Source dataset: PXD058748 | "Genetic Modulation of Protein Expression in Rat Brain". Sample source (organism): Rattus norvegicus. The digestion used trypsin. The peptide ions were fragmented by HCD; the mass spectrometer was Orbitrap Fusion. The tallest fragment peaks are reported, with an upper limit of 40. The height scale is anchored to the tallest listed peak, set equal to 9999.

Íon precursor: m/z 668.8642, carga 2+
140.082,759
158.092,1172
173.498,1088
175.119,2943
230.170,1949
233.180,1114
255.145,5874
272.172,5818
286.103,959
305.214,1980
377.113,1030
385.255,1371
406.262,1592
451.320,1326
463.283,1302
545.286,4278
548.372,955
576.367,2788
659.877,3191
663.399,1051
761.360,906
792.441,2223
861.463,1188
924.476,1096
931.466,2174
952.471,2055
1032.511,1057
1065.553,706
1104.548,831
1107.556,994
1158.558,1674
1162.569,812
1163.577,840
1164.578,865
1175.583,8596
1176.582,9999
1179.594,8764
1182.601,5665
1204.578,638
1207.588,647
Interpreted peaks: [(175.119, "y1 +R"), (272.172, "y2 +P"), (385.255, "y3 +L"), (545.286, "y4 +C(+57.02)"), (761.360, "y6 +SE"), (931.466, "y8 +GI"), (406.262, "b1 +(+304.21)-T"), (463.283, "b2 +G"), (576.367, "b3 +I"), (663.399, "b4 +S"), (792.441, "b5 +E"), (952.471, "b6 +C(+57.02)"), (1065.553, "b7 +L"), (158.092, "y1-NH3"), (255.145, "y2-NH3"), (548.372, "a3"), (924.476, "a6"), (377.113, "int SEC(+57.02)"), (305.214, "whole tag")]
Suggested sequence: (+304.21)-TGISEC(+57.02)LPR (very high, 99%)
Molecular formula: C50[13C]7H98N14[15N]2O18S | Mass error: -0.2 ppm | Matched intensity: 44% | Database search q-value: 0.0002 | Neutral mass: 1335.714 Da | Residues the ladder does not order: none